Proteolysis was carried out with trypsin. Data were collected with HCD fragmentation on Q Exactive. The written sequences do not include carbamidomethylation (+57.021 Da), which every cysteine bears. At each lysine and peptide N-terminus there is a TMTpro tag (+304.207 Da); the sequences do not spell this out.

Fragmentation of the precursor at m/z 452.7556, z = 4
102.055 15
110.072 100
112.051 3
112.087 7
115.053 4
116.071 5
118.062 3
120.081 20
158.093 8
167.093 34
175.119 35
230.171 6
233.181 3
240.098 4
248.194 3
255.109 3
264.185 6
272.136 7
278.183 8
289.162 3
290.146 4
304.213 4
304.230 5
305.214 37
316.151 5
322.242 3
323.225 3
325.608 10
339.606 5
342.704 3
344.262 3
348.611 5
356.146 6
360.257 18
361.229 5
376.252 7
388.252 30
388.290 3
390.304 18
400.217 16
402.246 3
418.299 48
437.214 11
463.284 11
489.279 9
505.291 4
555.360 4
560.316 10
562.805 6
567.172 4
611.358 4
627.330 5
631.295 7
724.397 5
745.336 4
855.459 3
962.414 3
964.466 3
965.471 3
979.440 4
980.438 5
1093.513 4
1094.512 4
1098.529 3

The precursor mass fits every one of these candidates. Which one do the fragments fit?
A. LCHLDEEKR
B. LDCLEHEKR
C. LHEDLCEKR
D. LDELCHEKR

C, i.e. LHEDLCEKR. Counting the matched b and y ions gives 3 for A, 3 for B, 10 for C and 3 for D.

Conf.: near certain
Annotation: imm(E) 102.055 | imm(H) 110.072 | imm(R-17) 112.087 | y1-17 158.093 | y1 175.119 | b2^2 278.183 | y2^2 304.213 | tag ion 305.214 | b3^2 342.704 | a1 390.304 | b4^2 400.217 | b1 418.299 | y5^2 505.291 | b2 555.360 | y6^2 562.805 | y7^2 627.330